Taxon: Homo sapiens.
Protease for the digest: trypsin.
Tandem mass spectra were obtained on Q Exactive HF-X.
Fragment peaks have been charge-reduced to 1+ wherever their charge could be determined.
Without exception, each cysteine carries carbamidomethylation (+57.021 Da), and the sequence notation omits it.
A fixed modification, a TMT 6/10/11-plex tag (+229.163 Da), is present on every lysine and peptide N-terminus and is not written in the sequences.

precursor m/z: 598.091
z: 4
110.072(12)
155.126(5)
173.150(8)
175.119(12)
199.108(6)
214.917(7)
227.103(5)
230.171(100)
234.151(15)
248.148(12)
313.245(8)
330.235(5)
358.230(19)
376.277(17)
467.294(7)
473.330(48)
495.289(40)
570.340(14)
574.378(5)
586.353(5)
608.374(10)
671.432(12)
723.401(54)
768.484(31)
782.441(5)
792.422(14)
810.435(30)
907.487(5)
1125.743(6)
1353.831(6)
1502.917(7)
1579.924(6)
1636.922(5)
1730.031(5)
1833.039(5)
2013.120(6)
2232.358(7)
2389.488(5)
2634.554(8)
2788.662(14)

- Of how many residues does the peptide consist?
  The peptide is 15 residues long.

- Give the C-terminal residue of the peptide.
  Lysine (K)

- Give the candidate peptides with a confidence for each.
  QHLDSPENNKPPTPK (prob. 0.99)

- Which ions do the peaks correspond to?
  Imm-H 110.072
int. PT 199.108
int. PE 227.103
whole tag 230.171
b2++ 248.148
a1+ 330.235
b1+ 358.230
y1+ 376.277
a2+ 467.294
y2+ 473.330
b2+ 495.289
y3+ 574.378
int. NNK 586.353
b3+ 608.374
y4+ 671.432
b4+ 723.401
y5+ 768.484
a5+ 782.441
b5-H2O+ 792.422
b5+ 810.435
b6+ 907.487
y6+ 1125.743
y8+ 1353.831
y10+ 1579.924